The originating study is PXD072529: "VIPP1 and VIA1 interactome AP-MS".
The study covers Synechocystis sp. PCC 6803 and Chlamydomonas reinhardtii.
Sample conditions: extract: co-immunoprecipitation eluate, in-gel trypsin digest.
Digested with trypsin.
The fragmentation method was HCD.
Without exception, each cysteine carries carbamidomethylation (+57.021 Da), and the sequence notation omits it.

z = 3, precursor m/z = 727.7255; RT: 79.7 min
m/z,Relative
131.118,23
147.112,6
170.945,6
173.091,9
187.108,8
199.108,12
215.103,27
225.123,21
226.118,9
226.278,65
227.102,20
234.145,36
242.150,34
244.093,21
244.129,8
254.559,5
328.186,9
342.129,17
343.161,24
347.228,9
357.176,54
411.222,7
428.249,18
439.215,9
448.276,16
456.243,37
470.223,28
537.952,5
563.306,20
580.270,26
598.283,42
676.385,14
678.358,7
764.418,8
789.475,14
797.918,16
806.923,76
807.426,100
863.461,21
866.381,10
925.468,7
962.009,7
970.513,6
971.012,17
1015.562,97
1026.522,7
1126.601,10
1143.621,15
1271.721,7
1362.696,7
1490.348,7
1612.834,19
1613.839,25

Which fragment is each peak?
147.112 (y(1) +K), 234.145 (y(2) +S), 347.228 (y(3) +I), 448.276 (y(4) +T), 563.306 (y(5) +D), 676.385 (y(6) +L), 789.475 (y(7) +L), 1015.562 (y(9) +PE), 1143.621 (y(10) +Q), 1271.721 (y(11) +K), 1612.834 (y(14) +PED), 806.923 (y(14)(2+)), 863.461 (y(15)(2+) +I), 970.513 (y(17)(2+) +DV), 242.150 (b(2) +IQ), 357.176 (b(3) +D), 456.243 (b(4) +V), 1126.601 (y(10)-NH3), 797.918 (y(14)-H2O(2+)), 962.009 (y(17)-NH3(2+)), 225.123 (b(2)-NH3), 439.215 (b(4)-NH3), 428.249 (a(4)), 187.108 (internal-DV-CO), 199.108 (internal-PE-CO), 215.103 (internal-DV), 226.118 (internal-QP), 227.102 (internal-PE), 244.093 (internal-QD), 244.129 (internal-DK), 328.186 (internal-DVI), 342.129 (internal-PED), 343.161 (internal-QDV), 470.223 (internal-PEDK), 598.283 (internal-PEDKQ), 807.426 (y(14)(2+) 13C), 1613.839 (y(14) 13C)

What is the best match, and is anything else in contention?
  IQDVIPEDKQPELLDTISK - 0.99

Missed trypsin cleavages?
Missed sites: 1, after K9.

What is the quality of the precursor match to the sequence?
The calculated value is m/z 727.7265, and the resulting error is -1.4 ppm.

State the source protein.
Signal recognition particle 54 kDa protein (CHLRE_13g569200v5, A8HS79, Chlamydomonas reinhardtii), residues 311 to 329.